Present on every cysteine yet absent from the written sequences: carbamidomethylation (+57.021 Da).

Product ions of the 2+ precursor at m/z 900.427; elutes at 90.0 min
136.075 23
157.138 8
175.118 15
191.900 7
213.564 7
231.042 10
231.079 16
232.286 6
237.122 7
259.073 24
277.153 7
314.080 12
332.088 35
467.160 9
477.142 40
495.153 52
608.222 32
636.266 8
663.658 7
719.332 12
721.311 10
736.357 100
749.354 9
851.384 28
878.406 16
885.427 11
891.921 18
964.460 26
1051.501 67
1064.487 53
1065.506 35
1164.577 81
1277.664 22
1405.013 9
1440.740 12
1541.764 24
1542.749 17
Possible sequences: {"M[Oxidation]E[Dehydrated]TYILSLDQGTTSSR": "90%"}
Chemical formula: C75H122N20O29S; Monoisotopic mass: 1798.8407 Da; Cleavages seen: 9 of 15; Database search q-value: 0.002; Protein's organism: Bacillus atrophaeus; Neutral mass: 1798.839 Da; Order not fixed by the main ion series: M1-E2, Q10-S15
Fragment annotation: 136.075 Y immonium; 175.118 y1; 231.079 a2; 259.073 b2; 277.153 internal-YI; 636.266 b5; 719.332 y7-NH3; 736.357 y7; 749.354 b6; 851.384 y8; 891.921 precursor-NH3^2+; 964.460 y9; 1051.501 y10; 1064.487 b9; 1164.577 y11; 1277.664 y12; 1440.740 y13; 1541.764 y14

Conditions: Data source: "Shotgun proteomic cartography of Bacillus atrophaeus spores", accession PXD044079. The sample under study is from Bacillus atrophaeus ATCC 9372. The sample: strain: ATCC 9372; material: spores; extract: SDS-PAGE single band, trypsin digest. Digestion: trypsin. Analysis was carried out on Q Exactive HF.